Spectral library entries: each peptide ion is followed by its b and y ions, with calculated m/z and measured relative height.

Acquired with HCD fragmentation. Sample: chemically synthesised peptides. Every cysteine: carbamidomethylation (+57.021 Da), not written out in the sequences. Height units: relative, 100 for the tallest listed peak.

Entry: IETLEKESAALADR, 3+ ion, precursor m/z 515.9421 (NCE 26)
	175.119 <4%> <y1>
	237.637 <2%> <y4^2+>
	243.134 <26%> <b2>
	273.156 <2%> <y5^2+>
	290.146 <2%> <y2>
	308.674 <1%> <y6^2+>
	344.182 <5%> <b3>
	352.190 <1%> <y7^2+>
	361.183 <18%> <y3>
	422.227 <1%> <b7^2+>
	457.266 <1%> <b4>
	465.743 <1%> <b8^2+>
	474.267 <17%> <y4>
	480.759 <7%> <y9^2+>
	501.261 <1%> <b9^2+>
	536.780 <3%> <b10^2+>
	545.304 <19%> <y5>
	586.308 <1%> <b5>
	593.322 <1%> <b11^2+>
	601.822 <11%> <y11^2+>
	616.341 <6%> <y6>
	652.346 <100%> <y12^2+>
	703.373 <9%> <y7>
	716.868 <36%> <y13^2+>
	832.416 <9%> <y8>
	843.446 <1%> <b7>
	930.478 <2%> <b8>
	960.511 <3%> <y9>
	1001.515 <2%> <b9>
	1072.552 <3%> <b10>
	1089.553 <3%> <y10>

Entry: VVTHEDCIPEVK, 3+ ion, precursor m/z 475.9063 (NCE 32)
	147.113 <30%> <y1>
	199.144 <10%> <b2>
	236.642 <13%> <y4^2+>
	246.181 <51%> <y2>
	375.224 <4%> <y3>
	421.179 <2%> <b7^2+>
	437.251 <4%> <b4>
	472.277 <100%> <y4>
	563.763 <34%> <y9^2+>
	566.293 <3%> <b5>
	585.361 <3%> <y5>
	614.287 <21%> <y10^2+>
	663.822 <10%> <y11^2+>
	681.320 <11%> <b6>
	745.391 <3%> <y6>
	841.351 <34%> <b7>
	860.418 <7%> <y7>
	989.461 <16%> <y8>

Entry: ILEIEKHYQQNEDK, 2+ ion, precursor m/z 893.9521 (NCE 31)
	147.113 <11%> <y1>
	227.175 <69%> <b2>
	262.140 <33%> <y2>
	356.218 <91%> <b3>
	391.182 <10%> <y3>
	469.302 <20%> <b4>
	505.225 <28%> <y4>
	531.236 <6%> <y8^2+>
	595.283 <12%> <y9^2+>
	598.345 <13%> <b5>
	633.284 <20%> <y5>
	659.805 <14%> <y10^2+>
	716.347 <42%> <y11^2+>
	726.440 <7%> <b6>
	761.342 <26%> <y6>
	763.386 <15%> <b12^2+>
	780.868 <58%> <y12^2+>
	820.899 <49%> <b13^2+>
	837.410 <44%> <y13^2+>
	863.499 <5%> <b7>
	924.406 <63%> <y7>
	1026.562 <15%> <b8>
	1061.465 <100%> <y8>
	1154.620 <15%> <b9>
	1189.560 <41%> <y9>
	1282.679 <12%> <b10>
	1318.602 <43%> <y10>
	1431.686 <17%> <y11>
	1525.765 <11%> <b12>
	1560.729 <18%> <y12>
	1640.792 <5%> <b13>

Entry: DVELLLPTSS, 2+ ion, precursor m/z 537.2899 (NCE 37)
	193.082 <9%> <y2>
	215.103 <100%> <b2>
	294.130 <7%> <y3>
	344.145 <78%> <b3>
	391.182 <81%> <y4>
	457.229 <22%> <b4>
	504.266 <7%> <y5>

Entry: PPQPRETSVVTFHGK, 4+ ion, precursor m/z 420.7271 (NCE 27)
	147.113 <10%> <y1>
	171.100 <2%> <y3^2+>
	204.134 <10%> <y2>
	244.634 <5%> <y4^2+>
	295.158 <11%> <y5^2+>
	323.171 <5%> <b3>
	341.193 <26%> <y3>
	344.692 <7%> <y6^2+>
	403.711 <6%> <b7^2+>
	420.895 <6%> <y11^3+>
	447.227 <69%> <b8^2+>
	488.262 <40%> <y4>
	488.267 <40%> <y9^2+>
	496.762 <100%> <b9^2+>
	528.283 <30%> <y14^3+>
	546.296 <25%> <b10^2+>
	589.309 <73%> <y5>
	596.820 <6%> <b11^2+>
	670.354 <10%> <b12^2+>
	679.365 <30%> <y12^2+>
	688.378 <22%> <y6>
	743.394 <2%> <y13^2+>
	893.448 <7%> <b8>
	992.516 <4%> <b9>

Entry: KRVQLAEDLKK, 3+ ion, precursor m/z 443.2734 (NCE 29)
	147.113 <100%> <y1>
	275.208 <13%> <y2>
	313.211 <8%> <b5^2+>
	348.729 <3%> <b6^2+>
	352.203 <6%> <y6^2+>
	388.292 <19%> <y3>
	413.251 <3%> <b7^2+>
	470.764 <29%> <b8^2+>
	503.319 <27%> <y4>
	512.330 <11%> <b4>
	591.354 <12%> <b10^2+>
	600.359 <29%> <y10^2+>
	625.414 <6%> <b5>
	632.361 <43%> <y5>
	696.452 <6%> <b6>
	703.398 <38%> <y6>
	816.483 <10%> <y7>
	940.521 <21%> <b8>
	1053.605 <12%> <b9>

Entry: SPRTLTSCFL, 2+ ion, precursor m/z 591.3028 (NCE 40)
	132.102 <55%> <y1>
	185.092 <8%> <b2>
	278.166 <5%> <b5^2+>
	279.170 <81%> <y2>
	328.690 <22%> <b6^2+>
	341.193 <40%> <b3>
	372.206 <4%> <b7^2+>
	439.201 <5%> <y3>
	442.241 <29%> <b4>
	555.325 <76%> <b5>
	656.373 <73%> <b6>
	743.405 <90%> <b7>
	841.412 <3%> <y7>
	903.435 <100%> <b8>
	997.514 <3%> <y8>
	1050.504 <8%> <b9>

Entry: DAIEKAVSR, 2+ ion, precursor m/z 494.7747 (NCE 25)
	175.119 <8%> <y1>
	187.071 <25%> <b2>
	262.151 <12%> <y2>
	280.679 <5%> <y5^2+>
	300.155 <42%> <b3>
	345.201 <21%> <y6^2+>
	361.219 <18%> <y3>
	401.743 <100%> <y7^2+>
	429.198 <21%> <b4>
	432.257 <71%> <y4>
	437.261 <84%> <y8^2+>
	557.293 <3%> <b5>
	560.352 <77%> <y5>
	628.330 <9%> <b6>
	689.394 <99%> <y6>
	727.398 <6%> <b7>
	802.478 <16%> <y7>
	814.430 <3%> <b8>

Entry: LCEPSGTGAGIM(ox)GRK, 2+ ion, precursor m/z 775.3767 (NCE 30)
	147.113 <2%> <y1>
	274.122 <48%> <b2>
	360.235 <6%> <y3>
	403.165 <28%> <b3>
	482.256 <3%> <y10^2+>
	507.271 <2%> <y4>
	525.772 <2%> <y11^2+>
	574.298 <100%> <y12^2+>
	587.249 <2%> <b5>
	638.819 <19%> <y13^2+>
	677.376 <8%> <y6>
	702.324 <2%> <b14^2+>
	718.835 <22%> <y14^2+>
	748.413 <3%> <y7>
	805.435 <18%> <y8>
	906.483 <3%> <y9>
	963.504 <9%> <y10>
	1050.536 <11%> <y11>
	1147.589 <77%> <y12>
	1276.631 <18%> <y13>

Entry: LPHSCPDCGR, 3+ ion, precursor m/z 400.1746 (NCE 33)
	175.119 <10%> <y1>
	196.589 <1%> <y3^2+>
	211.144 <2%> <b2>
	232.140 <17%> <y2>
	298.136 <2%> <b5^2+>
	302.629 <19%> <y5^2+>
	348.203 <8%> <b3>
	382.644 <1%> <y6^2+>
	392.171 <100%> <y3>
	404.176 <1%> <b7^2+>
	435.235 <5%> <b4>
	494.690 <28%> <y8^2+>
	507.198 <36%> <y4>
	543.216 <13%> <y9^2+>
	595.266 <14%> <b5>
	604.251 <46%> <y5>
	764.281 <13%> <y6>
	851.313 <52%> <y7>
	988.372 <3%> <y8>

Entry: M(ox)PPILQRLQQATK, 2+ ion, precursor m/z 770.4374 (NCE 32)
	147.113 <34%> <y1>
	245.095 <15%> <b2>
	248.160 <32%> <y2>
	319.198 <21%> <y3>
	342.148 <11%> <b3>
	447.256 <14%> <y4>
	455.232 <12%> <b4>
	611.342 <19%> <b10^2+>
	646.861 <14%> <b11^2+>
	648.393 <86%> <y11^2+>
	688.399 <25%> <y6>
	696.920 <49%> <y12^2+>
	844.500 <13%> <y7>
	1085.643 <27%> <y9>
	1093.619 <17%> <b9>
	1198.727 <16%> <y10>
	1292.714 <14%> <b11>
	1295.779 <100%> <y11>

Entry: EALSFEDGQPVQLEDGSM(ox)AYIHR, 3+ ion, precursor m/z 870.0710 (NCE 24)
	175.119 <7%> <y1>
	201.087 <47%> <b2>
	312.178 <9%> <y2>
	314.171 <17%> <b3>
	330.185 <3%> <y5^2+>
	401.203 <9%> <b4>
	425.262 <8%> <y3>
	447.219 <1%> <y7^2+>
	475.729 <4%> <y8^2+>
	533.243 <3%> <y9^2+>
	548.271 <4%> <b5>
	588.325 <4%> <y4>
	597.764 <3%> <y10^2+>
	654.306 <4%> <y11^2+>
	659.362 <3%> <y5>
	677.314 <4%> <b6>
	718.335 <7%> <y12^2+>
	767.870 <2%> <y13^2+>
	792.341 <4%> <b7>
	806.398 <2%> <y6>
	816.396 <100%> <y14^2+>
	880.425 <5%> <y15^2+>
	893.430 <2%> <y7>
	908.936 <42%> <y16^2+>
	950.451 <12%> <y8>
	966.449 <53%> <y17^2+>
	977.421 <7%> <b9>
	1030.971 <64%> <y18^2+>
	1065.478 <9%> <y9>
	1104.505 <51%> <y19^2+>
	1148.021 <63%> <y20^2+>
	1173.542 <2%> <b11>
	1194.521 <8%> <y10>
	1204.563 <9%> <y21^2+>
	1301.601 <1%> <b12>
	1307.605 <7%> <y11>
	1435.663 <6%> <y12>
	1534.732 <1%> <y13>
	1631.785 <7%> <y14>